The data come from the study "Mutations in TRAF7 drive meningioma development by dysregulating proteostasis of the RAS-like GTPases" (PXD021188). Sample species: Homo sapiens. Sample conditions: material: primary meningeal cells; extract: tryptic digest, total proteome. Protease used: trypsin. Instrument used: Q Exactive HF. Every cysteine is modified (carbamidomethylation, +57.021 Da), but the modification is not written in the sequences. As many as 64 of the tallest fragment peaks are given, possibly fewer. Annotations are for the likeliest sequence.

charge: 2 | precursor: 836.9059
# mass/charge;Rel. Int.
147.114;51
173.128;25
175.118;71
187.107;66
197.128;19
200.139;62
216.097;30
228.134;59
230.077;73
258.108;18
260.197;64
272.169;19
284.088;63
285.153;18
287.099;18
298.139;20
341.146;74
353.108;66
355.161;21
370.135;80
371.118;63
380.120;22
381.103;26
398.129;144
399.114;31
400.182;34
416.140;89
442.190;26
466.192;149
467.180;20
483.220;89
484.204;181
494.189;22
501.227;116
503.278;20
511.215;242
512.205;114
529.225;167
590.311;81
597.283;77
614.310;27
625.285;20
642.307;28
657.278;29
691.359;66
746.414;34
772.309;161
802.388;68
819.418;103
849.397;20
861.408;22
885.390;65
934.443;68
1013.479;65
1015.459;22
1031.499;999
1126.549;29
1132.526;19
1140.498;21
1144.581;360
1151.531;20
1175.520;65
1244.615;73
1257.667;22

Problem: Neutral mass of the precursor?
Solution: Applying (m/z − 1.00728) × 2 yields 1671.797 Da.

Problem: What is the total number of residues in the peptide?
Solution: Residue count: 15.

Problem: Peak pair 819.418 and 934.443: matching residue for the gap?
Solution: For a gap of 115.025, the match is aspartate (D), with residue mass 115.027.

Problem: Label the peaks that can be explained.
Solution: 147.114 [y1 +K] | 260.197 [y2 +L] | 503.278 [y4 +QD] | 590.311 [y5 +S] | 691.359 [y6 +T] | 819.418 [y7 +Q] | 934.443 [y8 +D] | 1031.499 [y9 +P] | 1144.581 [y10 +L] | 1257.667 [y11 +I] | 416.140 [b4] | 529.225 [b5 +I] | 642.307 [b6 +L] | 802.388 [y7-NH3] | 1013.479 [y9-H2O] | 284.088 [b3-H2O] | 398.129 [b4-H2O] | 399.114 [b4-NH3] | 511.215 [b5-H2O] | 625.285 [b6-NH3] | 501.227 [a5] | 614.310 [a6] | 200.139 [internal NI-CO] | 216.097 [internal SQ] | 228.134 [internal NI] | 230.077 [internal DN] | 287.099 [internal GDN] | 341.146 [internal PDQ] | 400.182 [internal GDNI] | 442.190 [internal PDQT] | 657.278 [internal PDQTSQ]

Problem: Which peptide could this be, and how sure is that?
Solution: EGDNILPDQTSQDLK
Confidence: 0.99

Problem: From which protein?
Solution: Cell death regulator Aven (AVEN, Q9NQS1), residues 298 to 312.